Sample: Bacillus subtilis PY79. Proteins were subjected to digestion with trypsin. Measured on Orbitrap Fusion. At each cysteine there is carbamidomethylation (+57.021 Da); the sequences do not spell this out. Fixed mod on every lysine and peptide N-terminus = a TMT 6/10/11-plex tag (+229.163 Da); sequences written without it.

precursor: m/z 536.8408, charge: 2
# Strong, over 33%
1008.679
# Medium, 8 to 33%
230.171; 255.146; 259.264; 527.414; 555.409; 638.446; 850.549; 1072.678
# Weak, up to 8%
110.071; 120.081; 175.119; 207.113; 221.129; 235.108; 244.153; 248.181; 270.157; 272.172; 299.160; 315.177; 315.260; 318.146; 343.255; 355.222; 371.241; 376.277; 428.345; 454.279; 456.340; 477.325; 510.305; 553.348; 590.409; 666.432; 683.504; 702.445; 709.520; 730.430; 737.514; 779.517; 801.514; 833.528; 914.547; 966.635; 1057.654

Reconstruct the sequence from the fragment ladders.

The precursor, m/z 536.8408 with charge state 2+, has neutral mass 1071.667 Da.

y series, read from the C-terminus, starting from water plus a proton (19.018):
y1 175.119: +156.101 = R
y2 272.172: +97.053 = P
y3 371.241: +99.069 = V
y ion 730.430: +359.189 = residues not identified by this step
From the last y ion to the whole peptide (MH+): 342.24 = L/I with the terminal +229.16

Reading the b ions from the N-terminus, with a proton (1.007) as the start:
b1 343.255: +342.248 = L/I with the terminal +229.16
b2 456.340: +113.085 = L/I
b3 555.409: +99.069 = V
b4 702.445: +147.036 = M(+15.99)
b5 801.514: +99.069 = V
From the last b ion up to MH+ less water: 253.15 = perhaps P + R (order unknown)

The peptide assignment is LIVM[Oxidation]VPR, for which the calculated mass is 1071.668 Da. The steps do not tell L from I, so the letters chosen there are not shown by the ladders.

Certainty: high, 99%
Assigned peaks: 175.119 -> y1, 230.171 -> tag ion, 255.146 -> y2-NH3, 272.172 -> y2, 315.260 -> a1, 343.255 -> b1, 371.241 -> y3, 428.345 -> a2, 454.279 -> y4-CH4SO, 456.340 -> b2, 527.414 -> a3, 553.348 -> y5-CH4SO, 555.409 -> b3, 638.446 -> b4-CH4SO, 666.432 -> y6-CH4SO, 702.445 -> b4, 730.430 -> y6, 737.514 -> b5-CH4SO, 801.514 -> b5, 1072.678 -> precursor